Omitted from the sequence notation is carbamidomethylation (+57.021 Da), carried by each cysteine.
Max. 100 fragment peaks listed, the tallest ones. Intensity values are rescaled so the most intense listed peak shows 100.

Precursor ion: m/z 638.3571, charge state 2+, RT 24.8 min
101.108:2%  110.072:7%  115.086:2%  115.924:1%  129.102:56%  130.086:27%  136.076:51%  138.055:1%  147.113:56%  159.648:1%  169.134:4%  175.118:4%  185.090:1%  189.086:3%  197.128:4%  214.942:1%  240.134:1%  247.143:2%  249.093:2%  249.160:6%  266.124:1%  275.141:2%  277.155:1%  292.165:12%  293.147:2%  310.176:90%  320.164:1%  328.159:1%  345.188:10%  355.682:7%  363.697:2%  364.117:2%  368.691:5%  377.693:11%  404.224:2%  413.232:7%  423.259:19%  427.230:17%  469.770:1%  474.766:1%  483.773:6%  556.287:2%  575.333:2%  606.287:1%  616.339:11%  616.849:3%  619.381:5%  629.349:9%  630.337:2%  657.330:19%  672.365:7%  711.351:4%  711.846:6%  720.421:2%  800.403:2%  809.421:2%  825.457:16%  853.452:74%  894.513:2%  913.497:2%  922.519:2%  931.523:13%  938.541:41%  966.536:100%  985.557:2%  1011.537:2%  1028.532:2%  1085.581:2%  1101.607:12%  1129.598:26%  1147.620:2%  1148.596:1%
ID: TSRPNTPVIYK
ID confidence: 99%
Alternatives: none in contention
Modifications: none
Monoisotopic mass: 1274.6983 Da
Matched intensity: 87%
Backbone bonds with an ion: 8 of 10
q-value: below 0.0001
From protein: transketolase (100115215, A0A7M7G1J0)
Protein positions: 477-487
Precursor neutral mass: 1274.700 Da
Order not shown by the fragments: T1-S2, P4-N5
Annotation: 966.536 [b9], 310.176 [y2], 853.452 [b8], 129.102 [y1-H2O], 147.113 [y1], 136.076 [imm Y], 938.541 [a9], 130.086 [y1-NH3], 1129.598 [b10], 657.330 [b6], 423.259 [y3], 427.230 [b8^2+], 825.457 [a8], 931.523 [y8], 1101.607 [a10], 292.165 [y2-H2O], 377.693 [b7^2+], 345.188 [b3], 629.349 [precursor-H2O^2+], 483.773 [b9^2+], 249.160 [int(IY-CO)], 619.381 [y5], 368.691 [b7-H2O^2+], 169.134 [int(PV-CO)], 197.128 [int(PV)], 189.086 [b2], 556.287 [b5], 101.108 [imm K], 293.147 [y2-NH3], 720.421 [y6], 277.155 [int(IY)], 328.159 [b3-NH3], 320.164 [b6-H2O^2+], 474.766 [b9-H2O^2+]

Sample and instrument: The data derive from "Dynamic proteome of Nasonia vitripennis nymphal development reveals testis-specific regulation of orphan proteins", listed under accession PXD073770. Biological source: Nasonia vitripennis. Protein cleavage by trypsin. Instrument used: Q Exactive HF.